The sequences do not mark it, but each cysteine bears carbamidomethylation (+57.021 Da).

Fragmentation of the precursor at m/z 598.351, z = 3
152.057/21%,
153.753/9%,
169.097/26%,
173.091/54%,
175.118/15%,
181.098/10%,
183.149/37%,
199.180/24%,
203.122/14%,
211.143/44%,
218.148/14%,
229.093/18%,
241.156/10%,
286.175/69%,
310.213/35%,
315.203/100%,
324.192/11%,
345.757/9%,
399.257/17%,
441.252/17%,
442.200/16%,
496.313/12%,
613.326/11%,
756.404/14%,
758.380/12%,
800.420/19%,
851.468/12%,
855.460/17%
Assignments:
* 169.10 = internal-PA
* 173.09 = b2
* 183.15 = internal-IP-CO
* 211.14 = internal-IP
* 218.15 = y2
* 229.09 = internal-NN
* 286.18 = b3
* 310.21 = internal-PLV
* 315.20 = y3
* 399.26 = b4
* 441.25 = internal-PLVM
* 442.20 = internal-VNNN
* 496.31 = b5
* 756.40 = y7
* 855.46 = y8
Best match: TALIPLVMVVNNNVPAK
Chance of being right: 0.99
Modified residues: none
Formula: C81H141N21O22S
Share of listed intensity explained: 74%
Precursor neutral mass: 1792.031 Da

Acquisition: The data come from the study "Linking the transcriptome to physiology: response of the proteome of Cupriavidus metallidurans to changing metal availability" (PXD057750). Sample source (organism): Cupriavidus metallidurans CH34. Conditions of this sample: medium: Tris-buffered mineral salt medium with sodium gluconate. The digest was prepared with trypsin. Mass spectrometer: Orbitrap Exploris 480. Fragmentation method: HCD.